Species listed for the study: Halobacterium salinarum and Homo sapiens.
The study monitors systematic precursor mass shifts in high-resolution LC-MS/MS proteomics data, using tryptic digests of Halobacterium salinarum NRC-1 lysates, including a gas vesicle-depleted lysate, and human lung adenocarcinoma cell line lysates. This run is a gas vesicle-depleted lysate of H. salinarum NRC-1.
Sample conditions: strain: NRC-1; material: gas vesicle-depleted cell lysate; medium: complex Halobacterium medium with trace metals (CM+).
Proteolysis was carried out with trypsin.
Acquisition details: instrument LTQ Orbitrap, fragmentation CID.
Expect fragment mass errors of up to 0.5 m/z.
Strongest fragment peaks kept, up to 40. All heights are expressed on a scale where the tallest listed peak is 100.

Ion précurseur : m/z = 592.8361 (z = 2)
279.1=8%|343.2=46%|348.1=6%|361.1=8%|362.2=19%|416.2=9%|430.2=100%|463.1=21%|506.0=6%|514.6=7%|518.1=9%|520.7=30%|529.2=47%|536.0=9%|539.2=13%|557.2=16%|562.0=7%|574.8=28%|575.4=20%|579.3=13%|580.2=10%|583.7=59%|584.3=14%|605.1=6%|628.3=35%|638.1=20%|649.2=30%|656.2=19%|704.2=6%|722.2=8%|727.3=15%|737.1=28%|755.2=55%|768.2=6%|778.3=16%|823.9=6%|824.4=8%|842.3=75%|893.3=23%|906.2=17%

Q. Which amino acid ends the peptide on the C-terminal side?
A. That is arginine (R).

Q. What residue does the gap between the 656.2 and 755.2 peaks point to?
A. A residue mass of 99.1, that of valine (V), matches the observed gap of 99.0.

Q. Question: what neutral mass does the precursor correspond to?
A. The calculation (m/z − 1.00728) × 2 returns 1183.658 Da.

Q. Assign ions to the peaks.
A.
430.2 → y4
529.2 → y5
628.3 → y6
727.3 → y7
842.3 → y8
514.6 → y10^2
557.2 → b6
656.2 → b7
755.2 → b8
539.2 → b6-H2O
638.1 → b7-H2O
343.2 → y3 or b4
583.7 → prec-H2O^2

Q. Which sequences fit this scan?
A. GVSVDVVVSPAR
P(correct): 99%

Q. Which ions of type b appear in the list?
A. b6, b7 and b8.

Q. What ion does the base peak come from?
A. What appears at m/z 430.2 is y4, namely the last 4 residues (SPAR), charge 1+.

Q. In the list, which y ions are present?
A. y4, y5, y6, y7, y8 and y10.